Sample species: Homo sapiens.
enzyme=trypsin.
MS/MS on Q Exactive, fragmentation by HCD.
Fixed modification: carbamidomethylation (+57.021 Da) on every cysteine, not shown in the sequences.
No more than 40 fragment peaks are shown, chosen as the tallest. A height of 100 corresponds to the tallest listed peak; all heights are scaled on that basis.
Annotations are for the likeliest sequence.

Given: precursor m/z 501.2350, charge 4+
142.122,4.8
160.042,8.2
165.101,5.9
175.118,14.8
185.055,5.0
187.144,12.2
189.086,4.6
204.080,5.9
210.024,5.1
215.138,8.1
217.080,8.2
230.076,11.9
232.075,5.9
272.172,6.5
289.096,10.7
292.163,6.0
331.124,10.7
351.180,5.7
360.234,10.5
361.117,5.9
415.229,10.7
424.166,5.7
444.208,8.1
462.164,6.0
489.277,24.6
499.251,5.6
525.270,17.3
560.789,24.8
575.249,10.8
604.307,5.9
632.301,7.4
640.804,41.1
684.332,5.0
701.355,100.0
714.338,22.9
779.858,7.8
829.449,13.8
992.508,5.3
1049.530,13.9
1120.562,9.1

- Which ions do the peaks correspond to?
  175.12 y1; 360.23 y3; 489.28 y4; 604.31 y5; 701.36 y6; 351.18 y6^2; 829.45 y7; 415.23 y7^2; 992.51 y8; 1049.53 y9; 525.27 y9^2; 1120.56 y10; 560.79 y10^2; 640.80 y11^2; 714.34 y12^2; 779.86 y13^2; 215.14 b2; 444.21 b4; 575.25 b5; 684.33 y6-17; 187.14 a2; 189.09 int TD-28; 204.08 int CA-28; 217.08 int TD; 230.08 int DN; 232.08 int CA; 289.10 int CAG; 292.16 int YK; 331.12 int TDN; 361.12 int DNM; 462.16 int TDNM

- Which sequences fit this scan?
  ITDNMFCAGYKPDEGKR
Match probability: 0.99

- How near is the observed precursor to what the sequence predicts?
  Theory gives m/z 501.2344; the error is then +1.2 ppm.